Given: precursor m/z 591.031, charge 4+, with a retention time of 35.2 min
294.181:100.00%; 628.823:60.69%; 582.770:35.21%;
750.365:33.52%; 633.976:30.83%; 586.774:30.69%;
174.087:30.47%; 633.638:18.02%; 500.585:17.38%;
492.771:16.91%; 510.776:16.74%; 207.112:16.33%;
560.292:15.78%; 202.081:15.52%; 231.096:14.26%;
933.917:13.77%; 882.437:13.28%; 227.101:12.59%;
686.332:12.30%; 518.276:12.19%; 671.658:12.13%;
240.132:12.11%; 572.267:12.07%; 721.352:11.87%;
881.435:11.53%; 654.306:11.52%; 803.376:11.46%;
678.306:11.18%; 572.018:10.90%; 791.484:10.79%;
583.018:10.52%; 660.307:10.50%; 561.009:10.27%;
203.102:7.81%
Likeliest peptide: NSFNHFDKDHSGRLGPEEFK (confidence 0.90)
PTMs: none; Elemental formula: C104H149N31O33; Calculated monoisotopic mass: 2360.0934 Da; Bond coverage: 9 of 19; Order taken from the database: N1-S2, F6-D7, S11-E18, F19-K20
Fragment assignments:
- 174.09: a(2)
- 202.08: b(2)
- 227.10: int. PE
- 294.18: y(2)
- 500.59: y(13)+++
- 560.29: y(10)++
- 586.77: precursor-NH3++++
- 628.82: y(11)++
- 633.64: y(16)+++
- 633.98: y(16)+++ isotope
- 671.66: y(17)+++
- 686.33: y(12)++
- 881.44: y(15)++

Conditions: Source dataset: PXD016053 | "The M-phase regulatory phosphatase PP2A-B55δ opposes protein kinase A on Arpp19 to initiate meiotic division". Organism(s): Xenopus laevis. The peptides result from digestion with trypsin. Spectrometer: Q Exactive Plus.